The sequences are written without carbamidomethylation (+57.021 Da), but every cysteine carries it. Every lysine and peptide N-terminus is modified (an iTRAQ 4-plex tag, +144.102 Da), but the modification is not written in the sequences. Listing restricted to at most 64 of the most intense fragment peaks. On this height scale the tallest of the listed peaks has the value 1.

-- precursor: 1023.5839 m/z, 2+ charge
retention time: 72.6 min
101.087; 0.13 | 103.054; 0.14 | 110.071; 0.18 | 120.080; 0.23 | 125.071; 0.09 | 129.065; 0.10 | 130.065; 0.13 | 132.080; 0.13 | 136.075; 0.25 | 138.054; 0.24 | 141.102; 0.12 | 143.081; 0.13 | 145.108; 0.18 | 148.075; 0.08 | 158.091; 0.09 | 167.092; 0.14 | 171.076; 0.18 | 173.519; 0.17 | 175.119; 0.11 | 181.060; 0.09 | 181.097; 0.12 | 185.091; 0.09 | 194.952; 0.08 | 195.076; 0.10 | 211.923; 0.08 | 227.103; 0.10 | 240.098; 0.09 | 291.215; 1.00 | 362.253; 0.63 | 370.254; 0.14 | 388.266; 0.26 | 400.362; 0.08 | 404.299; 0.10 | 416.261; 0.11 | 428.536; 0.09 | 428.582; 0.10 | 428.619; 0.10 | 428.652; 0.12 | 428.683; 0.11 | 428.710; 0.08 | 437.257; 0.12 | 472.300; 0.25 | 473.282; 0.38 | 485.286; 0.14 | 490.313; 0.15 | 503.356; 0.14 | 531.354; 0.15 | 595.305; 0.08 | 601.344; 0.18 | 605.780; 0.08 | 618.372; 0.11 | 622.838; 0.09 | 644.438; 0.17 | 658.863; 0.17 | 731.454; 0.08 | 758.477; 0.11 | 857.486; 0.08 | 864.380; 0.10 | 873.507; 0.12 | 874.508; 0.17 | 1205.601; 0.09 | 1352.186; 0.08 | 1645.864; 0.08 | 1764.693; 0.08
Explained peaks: y1+ +K 291.215; y2+ +A 362.253; y3+ +Q 490.313; y4+ +Q 618.372; y5+ +L 731.454; b2+ +NK 531.354; b3+ +L 644.438; b4+ +N 758.477; b5+ +D 873.507; b8++ +LEE 622.838; y3-H2O+ 472.300; y3-NH3+ 473.282; y4-NH3+ 601.344; a2+ 503.356
Putative IDs:
1. NKLNDLEEALQQAK (0.99)
Modified residues: only the fixed ones
Monoisotopic mass: 2045.1482 Da
Neutral mass: 2045.153 Da

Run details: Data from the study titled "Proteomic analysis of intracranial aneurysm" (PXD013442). The biological material was derived from Homo sapiens. Pooled tissue disrupted in liquid nitrogen, lysed in 0.5% SDS/100 mM TEAB, BCA assay; serum pooled and depleted with MARS-14 column; iTRAQ labelling; LC-MS/MS on LTQ Orbitrap. The sample: material: brain vessel tissue; groups in itraq mix: control and three intracranial aneurysm subgroups (pooled). The peptides result from digestion with trypsin. Acquisition details: instrument LTQ Orbitrap, fragmentation HCD.